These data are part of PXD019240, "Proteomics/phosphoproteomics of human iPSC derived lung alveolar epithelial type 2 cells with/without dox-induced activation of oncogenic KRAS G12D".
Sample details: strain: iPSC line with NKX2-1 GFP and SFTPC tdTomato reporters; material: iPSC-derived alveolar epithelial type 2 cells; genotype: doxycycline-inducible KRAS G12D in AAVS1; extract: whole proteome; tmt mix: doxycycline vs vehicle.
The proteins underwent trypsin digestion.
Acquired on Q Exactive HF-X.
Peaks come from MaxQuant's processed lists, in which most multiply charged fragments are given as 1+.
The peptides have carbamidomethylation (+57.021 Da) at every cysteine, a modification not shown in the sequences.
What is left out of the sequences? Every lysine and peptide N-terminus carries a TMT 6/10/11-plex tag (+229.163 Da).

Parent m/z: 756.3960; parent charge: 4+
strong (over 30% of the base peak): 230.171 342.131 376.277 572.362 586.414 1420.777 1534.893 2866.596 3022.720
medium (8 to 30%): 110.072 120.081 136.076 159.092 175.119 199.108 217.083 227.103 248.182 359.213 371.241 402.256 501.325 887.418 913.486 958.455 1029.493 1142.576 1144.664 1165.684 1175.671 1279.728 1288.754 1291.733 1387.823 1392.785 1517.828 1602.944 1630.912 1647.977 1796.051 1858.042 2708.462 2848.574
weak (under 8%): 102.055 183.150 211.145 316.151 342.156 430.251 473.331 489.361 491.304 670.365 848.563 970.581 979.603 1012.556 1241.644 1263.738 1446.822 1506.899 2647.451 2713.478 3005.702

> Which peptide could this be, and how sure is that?
1. ATVAPEDVSEVIFGHVLAAGCGQNPVR (prob. 99%)

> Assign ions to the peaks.
175.12 → y1
371.24 → y3
670.37 → y6
887.42 → y8
958.46 → y9
1029.49 → y10
1142.58 → y11
1241.64 → y12
402.26 → b2
501.33 → b3
572.36 → b4
913.49 → b7
1012.56 → b8
473.33 → a3
316.15 → int. VSE
342.13 → int. PED
342.16 → int. FGH
102.06 → immonium E
110.07 → immonium H
120.08 → immonium F
230.17 → cleaved tag

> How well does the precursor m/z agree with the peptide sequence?
From the calculated m/z, 756.3959, an error of +0.1 ppm follows.

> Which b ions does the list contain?
b2, b3, b4, b7 and b8.